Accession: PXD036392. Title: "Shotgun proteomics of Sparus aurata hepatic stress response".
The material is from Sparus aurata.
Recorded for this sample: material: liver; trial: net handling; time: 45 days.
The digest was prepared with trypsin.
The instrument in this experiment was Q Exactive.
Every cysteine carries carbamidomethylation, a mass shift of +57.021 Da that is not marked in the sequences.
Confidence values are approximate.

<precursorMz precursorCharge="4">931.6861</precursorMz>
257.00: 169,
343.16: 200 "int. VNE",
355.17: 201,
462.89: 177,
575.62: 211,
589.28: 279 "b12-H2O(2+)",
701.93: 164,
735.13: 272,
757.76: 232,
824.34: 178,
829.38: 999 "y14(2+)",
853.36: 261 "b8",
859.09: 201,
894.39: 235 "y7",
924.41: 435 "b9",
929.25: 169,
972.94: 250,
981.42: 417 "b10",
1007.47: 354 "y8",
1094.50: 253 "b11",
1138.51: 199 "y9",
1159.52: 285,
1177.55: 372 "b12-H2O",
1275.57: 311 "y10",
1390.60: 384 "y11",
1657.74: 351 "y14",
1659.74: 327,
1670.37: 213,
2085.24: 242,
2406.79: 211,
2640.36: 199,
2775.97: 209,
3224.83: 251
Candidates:
#1 ELHGSAEEAGITIVNEMGLDPGIDHMLAMECIDR, 90%
Molecular formula: C155H251N43O55S4; Monoisotopic mass: 3722.7049 Da; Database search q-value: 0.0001; Protein match: Alpha-aminoadipic semialdehyde synthase, mitochondrial (AASS, A0A671V437); Protein's organism: Sparus aurata; Precursor neutral mass: 3722.715 Da; Residues whose order the peaks leave open: E1-E8, T12-D20, P21-I23, A28-R34